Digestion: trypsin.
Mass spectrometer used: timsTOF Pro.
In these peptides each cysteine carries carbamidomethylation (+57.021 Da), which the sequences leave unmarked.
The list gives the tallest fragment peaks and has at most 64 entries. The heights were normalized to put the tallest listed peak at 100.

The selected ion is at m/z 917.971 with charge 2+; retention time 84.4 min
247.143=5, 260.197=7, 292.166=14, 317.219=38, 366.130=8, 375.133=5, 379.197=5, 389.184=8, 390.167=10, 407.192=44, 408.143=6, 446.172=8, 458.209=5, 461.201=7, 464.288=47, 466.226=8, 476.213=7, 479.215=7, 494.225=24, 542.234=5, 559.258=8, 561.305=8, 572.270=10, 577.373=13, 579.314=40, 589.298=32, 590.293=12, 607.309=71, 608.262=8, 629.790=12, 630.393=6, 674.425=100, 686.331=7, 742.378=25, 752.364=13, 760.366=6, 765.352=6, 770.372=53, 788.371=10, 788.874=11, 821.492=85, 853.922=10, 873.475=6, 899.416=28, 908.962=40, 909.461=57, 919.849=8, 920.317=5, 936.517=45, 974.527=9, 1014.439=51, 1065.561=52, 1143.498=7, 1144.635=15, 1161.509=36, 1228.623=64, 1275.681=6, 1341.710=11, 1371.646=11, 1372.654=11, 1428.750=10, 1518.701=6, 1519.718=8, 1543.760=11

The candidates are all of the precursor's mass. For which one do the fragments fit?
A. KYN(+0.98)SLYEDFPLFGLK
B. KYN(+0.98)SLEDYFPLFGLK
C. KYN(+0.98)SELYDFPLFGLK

Select A (KYN(+0.98)SLYEDFPLFGLK). Count of matched b and y ions: 26 for A, 22 for B and 22 for C.

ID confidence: 99%
Peak identities: 260.197 y2 | 317.219 y3 | 464.288 y4 | 577.373 y5 | 674.425 y6 | 821.492 y7 | 936.517 y8 | 1065.561 y9 | 1228.623 y10 | 1341.710 y11 | 1428.750 y12 | 1543.760 y13 | 853.922 y14++ | 292.166 b2 | 407.192 b3 | 494.225 b4 | 607.309 b5 | 770.372 b6 | 899.416 b7 | 1014.439 b8 | 1161.509 b9 | 629.790 b10++ | 1371.646 b11 | 686.331 b11++ | 1518.701 b12 | 788.371 b13++ | 389.184 b3-H2O | 390.167 b3-NH3 | 476.213 b4-H2O | 589.298 b5-H2O | 752.364 b6-H2O | 1143.498 b9-H2O | 379.197 a3 | 579.314 a5 | 742.378 a6 | 908.962 parent-H2O++ | 909.461 parent-NH3++ | 366.130 YN(+0.98)S internal | 408.143 YED internal | 479.215 YN(+0.98)SL internal | 788.874 b13++ 13C | 1372.654 b11 13C